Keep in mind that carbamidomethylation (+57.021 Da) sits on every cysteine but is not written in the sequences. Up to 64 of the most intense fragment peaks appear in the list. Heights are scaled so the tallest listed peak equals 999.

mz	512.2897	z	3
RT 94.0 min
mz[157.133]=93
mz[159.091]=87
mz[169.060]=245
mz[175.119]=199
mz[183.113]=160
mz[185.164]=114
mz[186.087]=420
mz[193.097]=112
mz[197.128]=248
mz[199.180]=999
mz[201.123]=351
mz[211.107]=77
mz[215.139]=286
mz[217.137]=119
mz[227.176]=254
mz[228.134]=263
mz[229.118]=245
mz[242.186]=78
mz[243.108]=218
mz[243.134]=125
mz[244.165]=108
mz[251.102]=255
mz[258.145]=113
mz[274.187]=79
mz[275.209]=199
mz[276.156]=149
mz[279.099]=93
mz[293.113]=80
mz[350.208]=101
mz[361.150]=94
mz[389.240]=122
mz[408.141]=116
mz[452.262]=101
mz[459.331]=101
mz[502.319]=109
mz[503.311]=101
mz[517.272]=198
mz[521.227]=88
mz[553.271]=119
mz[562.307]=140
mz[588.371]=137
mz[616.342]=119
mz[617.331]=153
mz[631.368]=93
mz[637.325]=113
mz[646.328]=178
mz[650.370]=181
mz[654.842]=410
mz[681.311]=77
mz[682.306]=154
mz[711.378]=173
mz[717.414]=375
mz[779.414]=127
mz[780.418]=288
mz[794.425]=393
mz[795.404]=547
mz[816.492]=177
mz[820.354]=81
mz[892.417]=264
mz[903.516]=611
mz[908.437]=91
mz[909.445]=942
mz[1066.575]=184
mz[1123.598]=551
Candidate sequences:
- LLGQGYSVEEALKK (near certain)
Modifications: none; Elemental formula: C69H115N17O22; Calculated mass: 1533.8403 Da; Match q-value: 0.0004
Fragment assignments: {"a2": 199.18, "b2": 227.18, "int(GQG)": 243.11, "y2": 275.21, "y6-H2O²⁺": 350.21, "y8²⁺": 452.26, "y4": 459.33, "y10²⁺": 562.31, "y5": 588.37, "y11-H2O²⁺": 617.33, "y12-NH3²⁺": 646.33, "y12²⁺": 654.84, "y13²⁺": 711.38, "y6": 717.41, "y7": 816.49, "y8": 903.52, "y9": 1066.58, "y10": 1123.60}

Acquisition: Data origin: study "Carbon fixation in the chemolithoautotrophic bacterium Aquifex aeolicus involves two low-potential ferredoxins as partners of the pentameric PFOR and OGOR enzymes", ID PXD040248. Origin (species): Aquifex aeolicus. Shotgun proteomic profiling of the chemolithoautotrophic hyperthermophile Aquifex aeolicus grown on hydrogen, thiosulfate and CO2, to check which carbon fixation enzymes (reverse TCA cycle, putative Wood-Ljungdahl-like pathway) are produced. These two runs are duplicate total-protein extracts prepared with the S-Trap method; there is no experimental contrast. Sample details: strain: VF5; material: cells; medium: SME mineral medium with thiosulfate under H2/CO2; time: late exponential phase; extract: total protein extract (5% SDS), S-Trap digestion. Proteins were proteolysed with trypsin. For these measurements the instrument was Q Exactive and fragmentation was done by HCD.